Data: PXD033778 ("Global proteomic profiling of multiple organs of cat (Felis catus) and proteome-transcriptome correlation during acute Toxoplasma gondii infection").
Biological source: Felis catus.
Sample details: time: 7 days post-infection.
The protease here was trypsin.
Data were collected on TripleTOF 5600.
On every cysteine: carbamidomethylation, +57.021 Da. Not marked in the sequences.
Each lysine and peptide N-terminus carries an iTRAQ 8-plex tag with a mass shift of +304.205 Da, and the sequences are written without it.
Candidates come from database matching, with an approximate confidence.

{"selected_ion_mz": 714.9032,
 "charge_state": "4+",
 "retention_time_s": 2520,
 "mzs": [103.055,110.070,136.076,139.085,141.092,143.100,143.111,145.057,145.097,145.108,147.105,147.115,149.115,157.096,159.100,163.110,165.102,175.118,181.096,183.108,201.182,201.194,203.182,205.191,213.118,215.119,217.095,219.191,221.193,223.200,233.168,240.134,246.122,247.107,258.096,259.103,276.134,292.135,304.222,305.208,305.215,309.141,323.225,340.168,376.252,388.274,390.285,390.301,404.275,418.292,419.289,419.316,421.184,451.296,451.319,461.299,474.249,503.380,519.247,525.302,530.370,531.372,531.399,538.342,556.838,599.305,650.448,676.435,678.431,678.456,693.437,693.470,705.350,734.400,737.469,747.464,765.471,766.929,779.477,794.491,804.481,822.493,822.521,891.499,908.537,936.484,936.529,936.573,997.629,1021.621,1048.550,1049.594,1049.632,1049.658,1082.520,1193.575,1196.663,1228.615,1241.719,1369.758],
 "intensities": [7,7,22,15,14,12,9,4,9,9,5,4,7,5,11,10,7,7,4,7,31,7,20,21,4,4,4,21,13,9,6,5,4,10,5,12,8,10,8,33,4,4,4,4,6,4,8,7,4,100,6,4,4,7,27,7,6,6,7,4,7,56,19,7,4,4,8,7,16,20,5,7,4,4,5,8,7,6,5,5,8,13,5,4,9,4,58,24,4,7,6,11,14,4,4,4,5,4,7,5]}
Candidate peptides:
1) IIFSGNLFQYQEDNKK [99%]
Theoretical neutral mass: 2855.5950 Da | Protein: PH domain-containing protein (NIBAN2, A0ABI7ZUD5) | Location: 104-119 | Taxon: Felis catus | Precursor neutral mass: 2855.584 Da | Residues whose order the peaks leave open: D13-K15
Fragment annotation: 136.076 Imm-Y | 259.103 SGN internal | 305.208 intact tag | 390.301 a1 | 418.292 b1 | 451.319 y1 | 503.380 a2 | 531.372 b2 | 556.838 y4 2+ | 650.448 a3 | 678.456 b3 | 747.464 b4-H2O | 765.471 b4 | 766.929 y7 2+ | 804.481 b5-H2O | 822.493 b5 | 908.537 a6 | 936.529 b6 | 1021.621 a7 | 1049.632 b7 | 1196.663 b8 | 1241.719 y5 | 1369.758 y6